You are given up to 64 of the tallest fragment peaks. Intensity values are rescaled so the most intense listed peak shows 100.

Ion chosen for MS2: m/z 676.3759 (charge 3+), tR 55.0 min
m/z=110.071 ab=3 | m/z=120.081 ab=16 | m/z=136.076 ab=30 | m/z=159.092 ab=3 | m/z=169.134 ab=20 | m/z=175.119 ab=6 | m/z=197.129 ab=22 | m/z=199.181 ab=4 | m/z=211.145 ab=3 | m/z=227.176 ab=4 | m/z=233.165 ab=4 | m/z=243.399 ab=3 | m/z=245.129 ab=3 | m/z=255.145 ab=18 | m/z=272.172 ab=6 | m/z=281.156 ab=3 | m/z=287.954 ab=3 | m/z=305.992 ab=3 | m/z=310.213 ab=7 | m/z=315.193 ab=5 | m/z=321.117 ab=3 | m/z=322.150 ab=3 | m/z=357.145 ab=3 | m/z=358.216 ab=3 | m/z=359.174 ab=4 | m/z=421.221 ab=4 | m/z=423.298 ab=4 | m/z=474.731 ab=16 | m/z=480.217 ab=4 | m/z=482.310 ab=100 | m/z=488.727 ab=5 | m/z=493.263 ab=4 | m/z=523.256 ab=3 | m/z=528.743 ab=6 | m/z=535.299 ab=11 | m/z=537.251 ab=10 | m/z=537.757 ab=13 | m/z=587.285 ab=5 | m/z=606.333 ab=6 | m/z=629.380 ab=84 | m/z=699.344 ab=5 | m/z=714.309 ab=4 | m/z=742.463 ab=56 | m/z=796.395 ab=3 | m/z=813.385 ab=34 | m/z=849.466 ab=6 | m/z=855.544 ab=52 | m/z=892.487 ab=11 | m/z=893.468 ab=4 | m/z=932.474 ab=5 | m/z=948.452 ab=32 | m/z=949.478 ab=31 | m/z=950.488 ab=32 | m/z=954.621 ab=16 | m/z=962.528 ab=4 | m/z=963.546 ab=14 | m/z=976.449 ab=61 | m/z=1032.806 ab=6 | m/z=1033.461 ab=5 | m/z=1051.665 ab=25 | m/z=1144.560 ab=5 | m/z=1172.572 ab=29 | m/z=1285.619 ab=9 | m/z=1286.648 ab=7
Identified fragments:
y1	175.119
y2	272.172
y4	482.310
y5	629.380
y5^2+	315.193
y6	742.463
y7	855.544
y8	954.621
y9	1051.665
b6	699.344
b7	813.385
b8	976.449
b8^2+	488.727
b9^2+	537.251
b10	1172.572
y2-NH3	255.145
b8-NH3^2+	480.217
b9-NH3^2+	528.743
a8	948.452
int. PV-CO	169.134
int. PV	197.129
int. IL-CO	199.181
int. PL	211.145
int. IL	227.176
int. FP	245.129
int. PVI	310.213
int. LFP	358.216
int. PVIL	423.298
immonium F	120.081
immonium Y	136.076
b9^2+ isotope	537.757
Call: VVDRNDNYPVILFPLPR (99%)
Mods: none
Molecular formula: C94H147N25O25
Calculated monoisotopic mass: 2026.1000 Da
Precursor error: +2.9 ppm
Intensity explained: 75%
Cleavages seen: 10 of 16
From protein: Protocadherin alpha-C1 (PCDHAC1, Q9H158)
Protein positions: 545-561
Protein's organism: Homo sapiens
Observed mass: 2026.106 Da

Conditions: The sample was obtained from Homo sapiens. Spectra were acquired by HCD fragmentation.